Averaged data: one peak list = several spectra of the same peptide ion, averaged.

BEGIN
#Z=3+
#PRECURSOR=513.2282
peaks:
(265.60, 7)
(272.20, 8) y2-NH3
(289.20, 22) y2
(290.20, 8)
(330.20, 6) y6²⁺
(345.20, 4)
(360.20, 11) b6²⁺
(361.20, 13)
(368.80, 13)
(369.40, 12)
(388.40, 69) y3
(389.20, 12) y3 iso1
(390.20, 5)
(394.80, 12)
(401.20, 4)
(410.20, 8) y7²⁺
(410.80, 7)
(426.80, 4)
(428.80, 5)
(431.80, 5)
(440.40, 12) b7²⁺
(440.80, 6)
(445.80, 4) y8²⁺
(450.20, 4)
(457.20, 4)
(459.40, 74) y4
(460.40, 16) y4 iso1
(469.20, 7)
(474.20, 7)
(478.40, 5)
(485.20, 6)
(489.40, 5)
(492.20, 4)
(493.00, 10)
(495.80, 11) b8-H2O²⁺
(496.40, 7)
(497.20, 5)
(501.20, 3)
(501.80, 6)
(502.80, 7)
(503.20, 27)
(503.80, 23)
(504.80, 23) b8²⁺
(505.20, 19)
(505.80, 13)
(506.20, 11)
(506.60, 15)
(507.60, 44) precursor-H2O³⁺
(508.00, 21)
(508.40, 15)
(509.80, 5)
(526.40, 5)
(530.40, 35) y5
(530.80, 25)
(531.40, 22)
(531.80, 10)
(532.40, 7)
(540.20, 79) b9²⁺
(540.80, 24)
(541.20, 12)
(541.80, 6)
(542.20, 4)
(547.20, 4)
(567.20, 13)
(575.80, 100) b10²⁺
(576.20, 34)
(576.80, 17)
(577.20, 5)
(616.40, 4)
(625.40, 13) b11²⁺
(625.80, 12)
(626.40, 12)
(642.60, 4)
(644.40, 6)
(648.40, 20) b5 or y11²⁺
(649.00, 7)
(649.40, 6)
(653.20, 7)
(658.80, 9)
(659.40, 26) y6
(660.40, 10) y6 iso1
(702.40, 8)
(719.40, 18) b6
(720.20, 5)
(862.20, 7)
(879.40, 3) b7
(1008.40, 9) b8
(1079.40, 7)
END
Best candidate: QNFEEAC(+57.02)EAAVNR
ID confidence: 99%
Modified residues: carbamidomethylation on C7

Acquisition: The sample was prepared from Danio rerio. Ions fragmented via CID. Expect fragment mass errors of up to 0.5 m/z.